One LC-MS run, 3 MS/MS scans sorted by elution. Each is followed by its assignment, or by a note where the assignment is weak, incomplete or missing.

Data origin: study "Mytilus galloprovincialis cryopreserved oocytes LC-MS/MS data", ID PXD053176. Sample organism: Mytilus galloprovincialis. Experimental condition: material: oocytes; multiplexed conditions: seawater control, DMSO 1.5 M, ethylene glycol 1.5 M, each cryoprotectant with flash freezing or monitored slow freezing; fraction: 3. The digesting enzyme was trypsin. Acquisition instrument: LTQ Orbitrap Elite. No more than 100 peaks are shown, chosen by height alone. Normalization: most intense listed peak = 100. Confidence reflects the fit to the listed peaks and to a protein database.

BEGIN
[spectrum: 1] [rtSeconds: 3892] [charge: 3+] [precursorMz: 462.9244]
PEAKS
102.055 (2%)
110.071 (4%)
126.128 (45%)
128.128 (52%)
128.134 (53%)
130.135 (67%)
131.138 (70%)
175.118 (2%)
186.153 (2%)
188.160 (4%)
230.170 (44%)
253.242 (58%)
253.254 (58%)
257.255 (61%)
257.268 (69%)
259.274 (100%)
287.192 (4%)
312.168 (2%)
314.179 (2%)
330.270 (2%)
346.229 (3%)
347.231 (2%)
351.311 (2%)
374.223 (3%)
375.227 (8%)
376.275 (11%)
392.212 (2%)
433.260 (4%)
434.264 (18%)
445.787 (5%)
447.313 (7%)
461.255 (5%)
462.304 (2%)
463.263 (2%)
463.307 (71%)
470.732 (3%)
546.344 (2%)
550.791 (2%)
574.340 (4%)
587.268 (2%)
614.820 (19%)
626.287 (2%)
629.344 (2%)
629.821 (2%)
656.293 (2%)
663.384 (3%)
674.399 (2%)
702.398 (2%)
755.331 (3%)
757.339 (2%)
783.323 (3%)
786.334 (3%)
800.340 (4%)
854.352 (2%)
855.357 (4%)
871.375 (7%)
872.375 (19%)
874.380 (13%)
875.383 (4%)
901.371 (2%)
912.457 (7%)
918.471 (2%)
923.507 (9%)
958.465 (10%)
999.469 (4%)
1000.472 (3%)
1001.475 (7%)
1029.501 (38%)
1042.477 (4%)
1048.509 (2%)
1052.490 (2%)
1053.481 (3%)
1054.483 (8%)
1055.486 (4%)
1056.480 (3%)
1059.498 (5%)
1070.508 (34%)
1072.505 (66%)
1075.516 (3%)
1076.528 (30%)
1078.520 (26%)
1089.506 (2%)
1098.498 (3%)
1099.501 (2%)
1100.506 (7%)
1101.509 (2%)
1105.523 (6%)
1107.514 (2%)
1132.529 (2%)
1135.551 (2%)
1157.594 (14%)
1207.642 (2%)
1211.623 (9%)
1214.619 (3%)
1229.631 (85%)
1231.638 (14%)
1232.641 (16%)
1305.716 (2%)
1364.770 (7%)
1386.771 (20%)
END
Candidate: [+229.1629]-GSSLQSEAK[+229.1629] with a sodium ion in place of a proton (+21.982 Da) (unlocalised) - uncertain, 40% / something else - uncertain, 60%
Precursor neutral mass: 1385.751 Da
Peak assignments: 131.138 (tag reporter), 130.135 (tag reporter), 128.134 (tag reporter), 128.128 (tag reporter), 126.128 (tag reporter), 230.170 (tag ion), 376.275 (y1), 447.313 (y2), 461.255 (b3), 433.260 (a3), 287.192 (b1), 574.340 (b4), 374.223 (b2), 346.229 (a2), 702.398 (b5), 546.344 (a4), 550.791 (y8++), 674.399 (a5)

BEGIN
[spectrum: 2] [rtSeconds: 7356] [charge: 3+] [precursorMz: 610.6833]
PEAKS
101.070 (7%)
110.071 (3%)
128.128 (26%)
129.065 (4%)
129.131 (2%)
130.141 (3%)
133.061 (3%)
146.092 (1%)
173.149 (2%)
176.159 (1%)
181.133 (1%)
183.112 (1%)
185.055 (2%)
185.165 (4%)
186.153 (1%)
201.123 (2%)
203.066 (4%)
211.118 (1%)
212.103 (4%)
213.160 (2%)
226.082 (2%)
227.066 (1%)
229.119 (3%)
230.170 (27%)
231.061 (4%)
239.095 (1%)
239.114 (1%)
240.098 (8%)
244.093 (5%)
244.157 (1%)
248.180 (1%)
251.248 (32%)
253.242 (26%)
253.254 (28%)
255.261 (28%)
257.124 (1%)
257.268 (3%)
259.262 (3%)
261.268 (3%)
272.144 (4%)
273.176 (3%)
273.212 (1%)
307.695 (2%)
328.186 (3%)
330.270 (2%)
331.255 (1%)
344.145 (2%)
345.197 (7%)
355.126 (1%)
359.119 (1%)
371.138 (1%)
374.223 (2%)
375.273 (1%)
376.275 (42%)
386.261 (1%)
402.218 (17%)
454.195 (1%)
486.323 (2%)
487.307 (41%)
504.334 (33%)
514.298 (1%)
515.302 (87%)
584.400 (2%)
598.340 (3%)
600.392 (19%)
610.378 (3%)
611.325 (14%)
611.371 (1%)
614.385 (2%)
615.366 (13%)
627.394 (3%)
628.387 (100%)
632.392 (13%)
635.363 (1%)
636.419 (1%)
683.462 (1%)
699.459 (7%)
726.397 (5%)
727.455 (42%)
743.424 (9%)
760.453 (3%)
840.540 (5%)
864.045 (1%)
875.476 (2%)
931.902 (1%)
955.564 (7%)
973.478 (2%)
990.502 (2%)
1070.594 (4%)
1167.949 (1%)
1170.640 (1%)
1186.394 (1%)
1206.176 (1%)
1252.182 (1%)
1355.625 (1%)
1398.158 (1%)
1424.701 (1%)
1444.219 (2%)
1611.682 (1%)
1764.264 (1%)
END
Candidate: [+229.1629]-DGVIILDDQQQK[+229.1629] - favoured, 65% / [+229.1629]-DGIVILDDQQQK[+229.1629] - outside chance, 10% / something else - outside chance, 25%
The peaks leave doubt about the order of one residue pair.
Precursor neutral mass: 1829.028 Da
Peak assignments (top candidate): 376.275 (y1), 727.455 (b5), 487.307 (y2-NH3), 504.334 (y2), 230.170 (tag ion), 128.128 (tag reporter), 402.218 (b2), 632.392 (y3), 615.366 (y3-NH3), 743.424 (y11++), 955.564 (b7), 699.459 (a5), 101.070 (imm. Q), 345.197 (b1), 840.540 (b6), 1070.594 (b8), 760.453 (y4), 130.141 (tag reporter), 973.478 (y6-NH3), 374.223 (a2), 990.502 (y6), 344.145 (internal LDD), 486.323 (y2-H2O), 129.131 (tag reporter), 875.476 (y5), 614.385 (y3-H2O), 244.157 (y2-NH3++), 359.119 (internal DDQ)

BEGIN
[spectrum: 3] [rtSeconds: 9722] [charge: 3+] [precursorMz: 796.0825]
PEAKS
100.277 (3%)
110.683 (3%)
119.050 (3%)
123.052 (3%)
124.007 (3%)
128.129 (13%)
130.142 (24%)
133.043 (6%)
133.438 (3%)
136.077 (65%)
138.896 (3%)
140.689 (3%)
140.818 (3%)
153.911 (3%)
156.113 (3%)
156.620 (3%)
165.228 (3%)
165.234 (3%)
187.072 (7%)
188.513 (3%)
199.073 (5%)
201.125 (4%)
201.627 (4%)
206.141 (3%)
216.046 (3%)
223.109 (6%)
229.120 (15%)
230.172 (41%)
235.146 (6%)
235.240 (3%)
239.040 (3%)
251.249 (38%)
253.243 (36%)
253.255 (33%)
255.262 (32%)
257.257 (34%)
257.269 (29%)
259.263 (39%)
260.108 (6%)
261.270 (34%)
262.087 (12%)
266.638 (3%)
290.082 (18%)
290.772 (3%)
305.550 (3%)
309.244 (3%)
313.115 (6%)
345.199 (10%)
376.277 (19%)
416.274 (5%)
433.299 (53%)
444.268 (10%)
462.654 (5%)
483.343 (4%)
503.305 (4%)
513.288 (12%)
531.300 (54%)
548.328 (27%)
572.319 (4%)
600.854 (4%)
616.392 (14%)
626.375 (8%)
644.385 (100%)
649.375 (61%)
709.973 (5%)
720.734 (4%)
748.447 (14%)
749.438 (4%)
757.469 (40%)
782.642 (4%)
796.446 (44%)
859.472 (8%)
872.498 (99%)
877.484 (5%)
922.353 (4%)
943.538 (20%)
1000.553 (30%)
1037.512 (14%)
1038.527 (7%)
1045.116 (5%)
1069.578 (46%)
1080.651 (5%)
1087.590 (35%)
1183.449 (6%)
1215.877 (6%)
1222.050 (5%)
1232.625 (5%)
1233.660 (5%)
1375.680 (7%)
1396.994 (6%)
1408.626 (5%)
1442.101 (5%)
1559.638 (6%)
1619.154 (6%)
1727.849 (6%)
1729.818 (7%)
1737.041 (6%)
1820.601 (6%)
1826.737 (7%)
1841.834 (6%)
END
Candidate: not identified
Precursor neutral mass: 2385.226 Da